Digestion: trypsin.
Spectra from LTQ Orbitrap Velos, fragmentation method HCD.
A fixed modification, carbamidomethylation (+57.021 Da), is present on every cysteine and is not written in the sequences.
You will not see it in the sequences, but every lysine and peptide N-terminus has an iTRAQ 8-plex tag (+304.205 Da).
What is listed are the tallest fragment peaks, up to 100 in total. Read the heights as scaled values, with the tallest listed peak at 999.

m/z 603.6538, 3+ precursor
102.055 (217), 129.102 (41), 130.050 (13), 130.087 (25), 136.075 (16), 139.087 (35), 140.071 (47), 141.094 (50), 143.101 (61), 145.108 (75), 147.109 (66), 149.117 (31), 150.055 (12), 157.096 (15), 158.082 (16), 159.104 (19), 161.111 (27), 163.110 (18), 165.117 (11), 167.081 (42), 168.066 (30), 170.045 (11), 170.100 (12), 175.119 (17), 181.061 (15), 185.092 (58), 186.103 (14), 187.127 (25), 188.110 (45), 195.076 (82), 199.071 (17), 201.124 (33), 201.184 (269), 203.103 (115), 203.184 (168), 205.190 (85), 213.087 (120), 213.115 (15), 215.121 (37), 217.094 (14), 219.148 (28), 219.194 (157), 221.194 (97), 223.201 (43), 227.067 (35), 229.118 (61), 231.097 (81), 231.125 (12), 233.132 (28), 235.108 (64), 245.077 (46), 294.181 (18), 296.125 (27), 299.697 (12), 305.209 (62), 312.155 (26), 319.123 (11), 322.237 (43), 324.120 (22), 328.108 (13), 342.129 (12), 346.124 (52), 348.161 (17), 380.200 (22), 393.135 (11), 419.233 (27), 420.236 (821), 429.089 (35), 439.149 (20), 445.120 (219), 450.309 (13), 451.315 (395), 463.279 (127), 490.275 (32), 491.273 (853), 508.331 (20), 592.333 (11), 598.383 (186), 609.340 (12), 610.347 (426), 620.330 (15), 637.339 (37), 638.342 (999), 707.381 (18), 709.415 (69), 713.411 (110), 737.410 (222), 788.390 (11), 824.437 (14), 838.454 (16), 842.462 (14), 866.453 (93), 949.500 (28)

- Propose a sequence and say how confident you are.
  DAFVETEDFK (prob. 0.99)

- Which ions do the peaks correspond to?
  {"b3": 638.342, "b2": 491.273, "b1": 420.236, "a3": 610.347, "y1": 451.315, "b4": 737.410, "imm(E)": 102.055, "y2": 598.383, "a2": 463.279, "int ET-H2O": 213.087, "int ET-CO": 203.103, "y3": 713.411, "b5": 866.453, "int ET": 231.097, "a4": 709.415, "intact tag": 305.209, "int VE": 229.118, "int TED": 346.124, "int ED": 245.077, "int ED-H2O": 227.067, "int VE-CO": 201.124, "a5": 838.454, "b3-H2O": 620.330, "y4-H2O": 824.437, "int TED-H2O": 328.108, "y2^2+": 299.697}